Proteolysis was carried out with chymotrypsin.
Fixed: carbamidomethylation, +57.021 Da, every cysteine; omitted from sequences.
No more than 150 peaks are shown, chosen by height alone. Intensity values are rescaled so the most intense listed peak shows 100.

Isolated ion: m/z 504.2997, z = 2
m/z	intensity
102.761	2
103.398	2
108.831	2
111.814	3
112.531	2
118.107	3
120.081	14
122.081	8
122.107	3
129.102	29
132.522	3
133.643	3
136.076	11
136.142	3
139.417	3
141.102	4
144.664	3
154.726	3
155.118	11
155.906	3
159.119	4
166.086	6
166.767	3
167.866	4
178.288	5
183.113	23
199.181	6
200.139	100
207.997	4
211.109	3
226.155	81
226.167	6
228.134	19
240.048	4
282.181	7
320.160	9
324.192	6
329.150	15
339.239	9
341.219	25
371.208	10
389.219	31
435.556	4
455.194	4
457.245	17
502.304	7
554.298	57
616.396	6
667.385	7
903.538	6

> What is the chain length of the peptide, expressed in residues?
8 residues in total.

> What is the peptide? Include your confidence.
NLLIPKYF - high

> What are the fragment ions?
imm. F 120.081, imm. Y 136.076, y1 166.086, a2 200.139, b2-17 211.109, int(PK) 226.155, b2 228.134, b3-17 324.192, y2 329.150, int(IPK) 339.239, b3 341.219, int(PKY) 389.219, y3 457.245, int(IPKY) 502.304, y4 554.298, y5 667.385

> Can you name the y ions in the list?
y1, y2, y3, y4 and y5.

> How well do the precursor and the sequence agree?
Taking 504.2999 as the calculated m/z, the error equals -0.3 ppm.